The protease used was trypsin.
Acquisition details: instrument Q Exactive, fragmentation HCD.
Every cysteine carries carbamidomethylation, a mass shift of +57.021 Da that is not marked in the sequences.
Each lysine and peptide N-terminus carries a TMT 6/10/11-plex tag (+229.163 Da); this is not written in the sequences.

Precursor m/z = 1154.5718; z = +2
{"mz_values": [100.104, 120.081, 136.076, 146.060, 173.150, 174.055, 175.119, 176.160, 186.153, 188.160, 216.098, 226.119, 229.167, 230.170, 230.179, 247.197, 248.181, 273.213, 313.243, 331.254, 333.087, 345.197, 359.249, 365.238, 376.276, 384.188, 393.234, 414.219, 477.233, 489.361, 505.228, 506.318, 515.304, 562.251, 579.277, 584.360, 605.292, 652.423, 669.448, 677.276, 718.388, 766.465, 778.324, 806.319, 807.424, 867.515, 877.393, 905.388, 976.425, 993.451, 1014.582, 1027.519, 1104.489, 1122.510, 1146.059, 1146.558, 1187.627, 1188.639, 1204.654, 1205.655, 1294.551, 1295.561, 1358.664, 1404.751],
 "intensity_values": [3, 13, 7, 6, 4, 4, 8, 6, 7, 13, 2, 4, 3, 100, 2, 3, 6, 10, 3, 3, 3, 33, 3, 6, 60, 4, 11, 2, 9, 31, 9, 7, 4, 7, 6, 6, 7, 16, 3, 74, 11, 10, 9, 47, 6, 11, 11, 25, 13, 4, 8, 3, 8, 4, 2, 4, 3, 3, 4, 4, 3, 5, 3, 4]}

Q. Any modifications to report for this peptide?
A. Modified: yes (oxidation to kynurenine on W9).

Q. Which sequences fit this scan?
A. {"DCGDEVAQW(+3.99)FTNYLK": 0.90}

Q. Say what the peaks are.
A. F immonium 120.081; Y immonium 136.076; internal-TN 216.098; cleaved tag 230.170; internal-CGD 333.087; b1 345.197; y1-17 359.249; y1 376.276; a2 477.233; y2 489.361; b2 505.228; b3 562.251; y3 652.423; b4 677.276; y4 766.465; a5 778.324; b5 806.319; y11-18(2+) 807.424; y5 867.515; a6 877.393; b6 905.388; b7 976.425; y6 1014.582; b8 1104.489; precursor-17(2+) 1146.059; precursor-17(2+) 13C 1146.558; y7-17 1187.627; y7-17 13C 1188.639; y7 1204.654; y7 13C 1205.655; b9 1294.551; b9 13C 1295.561

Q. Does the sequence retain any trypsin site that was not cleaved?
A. None were missed.

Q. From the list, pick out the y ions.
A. y1, y2, y3, y4, y5, y6 and y7.